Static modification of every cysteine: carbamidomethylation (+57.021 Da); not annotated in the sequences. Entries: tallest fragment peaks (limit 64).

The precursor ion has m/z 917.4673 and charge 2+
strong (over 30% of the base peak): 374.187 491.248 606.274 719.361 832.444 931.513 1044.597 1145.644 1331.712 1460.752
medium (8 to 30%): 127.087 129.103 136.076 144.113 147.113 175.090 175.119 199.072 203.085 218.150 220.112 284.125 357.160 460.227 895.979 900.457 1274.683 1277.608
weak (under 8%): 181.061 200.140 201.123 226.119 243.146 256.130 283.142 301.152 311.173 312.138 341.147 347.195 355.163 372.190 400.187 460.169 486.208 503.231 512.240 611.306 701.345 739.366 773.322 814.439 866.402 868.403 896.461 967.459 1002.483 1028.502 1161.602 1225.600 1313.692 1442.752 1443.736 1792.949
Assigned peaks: 129.103 (y(1)-H2O) | 147.113 (y(1)) | 175.090 (a(2)) | 200.140 (y(2)-H2O) | 201.123 (y(2)-NH3) | 203.085 (b(2)) | 218.150 (y(2)) | 243.146 (internal-AK[Carbamyl]) | 283.142 (internal-K[Carbamyl]E-H2O) | 301.152 (internal-K[Carbamyl]E) | 347.195 (y(3)) | 357.160 (b(3)-NH3) | 372.190 (internal-AK[Carbamyl]E) | 374.187 (b(3)) | 486.208 (b(4)-NH3) | 491.248 (y(5)) | 503.231 (b(4)) | 606.274 (y(6)) | 701.345 (y(7)-H2O) | 719.361 (y(7)) | 773.322 (b(7)-NH3) | 814.439 (y(8)-H2O) | 832.444 (y(8)) | 931.513 (y(9)) | 1044.597 (y(10)) | 1145.644 (y(11)) | 1274.683 (y(12)) | 1313.692 (y(13)-H2O) | 1331.712 (y(13)) | 1442.752 (y(14)-H2O) | 1443.736 (y(14)-NH3) | 1460.752 (y(14))
Sequence: MAK[Carbamyl]EGETLVLLDGSEAK
Probability: 0.90
Modifications: carbamylation on K3
Formula: C77H132N20O29S
Monoisotopic mass: 1832.9190 Da
Error: +0.6 ppm
Source protein: Phenylalanine--tRNA ligase beta subunit (pheT, A0A4Q2E862)
Residues: 280-296
Species: Enterobacter cloacae
Order not shown by the fragments: M1-A2, G13-S14

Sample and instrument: Species of origin: Enterobacter cloacae. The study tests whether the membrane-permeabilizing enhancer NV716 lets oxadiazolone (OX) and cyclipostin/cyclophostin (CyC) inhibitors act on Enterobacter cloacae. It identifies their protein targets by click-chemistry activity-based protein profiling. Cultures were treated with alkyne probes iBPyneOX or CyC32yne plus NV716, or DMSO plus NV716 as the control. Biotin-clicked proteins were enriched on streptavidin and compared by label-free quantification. The sample: strain: ATCC 23355; material: cell lysate; extract: streptavidin enrichment of click-labelled proteins. Enzyme: trypsin. Which instrument? Q Exactive Plus. Processing: isotope clusters collapsed and converted to charge 1; other peaks left as measured.